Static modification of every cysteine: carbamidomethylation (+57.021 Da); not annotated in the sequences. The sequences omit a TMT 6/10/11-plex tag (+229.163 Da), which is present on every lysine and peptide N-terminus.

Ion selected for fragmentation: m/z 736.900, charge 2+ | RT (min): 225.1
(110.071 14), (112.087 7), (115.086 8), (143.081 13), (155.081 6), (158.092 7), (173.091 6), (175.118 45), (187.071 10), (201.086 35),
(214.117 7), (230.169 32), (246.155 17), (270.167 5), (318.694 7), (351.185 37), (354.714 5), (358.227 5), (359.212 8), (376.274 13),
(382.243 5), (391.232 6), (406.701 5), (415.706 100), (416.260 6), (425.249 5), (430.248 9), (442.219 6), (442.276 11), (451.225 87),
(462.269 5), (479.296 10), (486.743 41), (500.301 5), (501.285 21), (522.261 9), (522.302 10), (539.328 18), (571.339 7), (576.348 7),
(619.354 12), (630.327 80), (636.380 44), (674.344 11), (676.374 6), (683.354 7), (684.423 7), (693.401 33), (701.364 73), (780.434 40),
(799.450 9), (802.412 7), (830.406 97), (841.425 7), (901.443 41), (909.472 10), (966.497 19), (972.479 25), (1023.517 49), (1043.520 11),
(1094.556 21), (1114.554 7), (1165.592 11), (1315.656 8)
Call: GAAAALDEEGALR - 90%
PTMs: only the fixed ones | Calculated monoisotopic mass: 1471.7834 Da | Bond coverage: 8 of 12 | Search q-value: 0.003 | Protein: Cilia- and flagella-associated protein 46 (CFAP46, A8ICS9) | Protein positions: 292-304 | Species: Chlamydomonas reinhardtii | Observed mass: 1471.785 Da | Residues the ladder does not order: G1-A2, A11-L12
Peak assignments: y_1 at 175.118, y_4 at 416.260, y_6 at 674.344, b_2 at 358.227, b_4 at 500.301, b_5 at 571.339, b_6 at 684.423, b_7 at 799.450, b_10 at 1114.554, y_1-NH3 at 158.092, Imm-R-NH3 at 112.087, whole tag at 230.169

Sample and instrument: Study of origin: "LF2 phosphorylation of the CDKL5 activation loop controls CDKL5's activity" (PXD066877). The sample analysed here came from Chlamydomonas reinhardtii. Flagella proteins separated by SDS-PAGE, in-gel trypsin digestion, TMT 6-plex labelling, high-pH reversed-phase fractionation (8 fractions) or Fe-NTA phosphopeptide enrichment; nanoLC C18 on Q Exactive Plus or Orbitrap Fusion. For digestion, trypsin was used. Fragmentation = HCD.